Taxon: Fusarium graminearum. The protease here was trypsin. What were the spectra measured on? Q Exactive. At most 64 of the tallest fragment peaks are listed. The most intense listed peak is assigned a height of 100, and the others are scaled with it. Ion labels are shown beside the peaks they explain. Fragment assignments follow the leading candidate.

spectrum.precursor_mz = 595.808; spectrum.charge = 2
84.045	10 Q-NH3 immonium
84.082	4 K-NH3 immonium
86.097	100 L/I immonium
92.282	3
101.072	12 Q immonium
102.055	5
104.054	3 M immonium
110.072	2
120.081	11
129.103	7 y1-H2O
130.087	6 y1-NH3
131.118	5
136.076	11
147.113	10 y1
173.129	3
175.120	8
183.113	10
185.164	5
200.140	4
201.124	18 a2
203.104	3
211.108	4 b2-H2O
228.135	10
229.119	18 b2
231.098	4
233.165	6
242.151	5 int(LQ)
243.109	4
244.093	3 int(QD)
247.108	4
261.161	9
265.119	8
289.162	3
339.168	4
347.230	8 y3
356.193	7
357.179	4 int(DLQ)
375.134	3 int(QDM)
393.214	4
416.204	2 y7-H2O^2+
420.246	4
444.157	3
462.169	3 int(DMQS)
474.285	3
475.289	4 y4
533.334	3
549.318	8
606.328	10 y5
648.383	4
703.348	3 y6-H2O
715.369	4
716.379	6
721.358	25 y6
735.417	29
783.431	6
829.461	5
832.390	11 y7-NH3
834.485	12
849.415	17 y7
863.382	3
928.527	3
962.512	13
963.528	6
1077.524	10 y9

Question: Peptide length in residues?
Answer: It contains 10 residues.

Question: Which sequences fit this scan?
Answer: LDLQDMQSIK - 0.99
Probable co-eluting peptide: LNQVSVFINR/2 at m/z 595.34, with y1 175.120, b2 228.135, y2 289.162, b3 356.193, y4 549.318, y5 648.383, y6 735.417, y7 834.485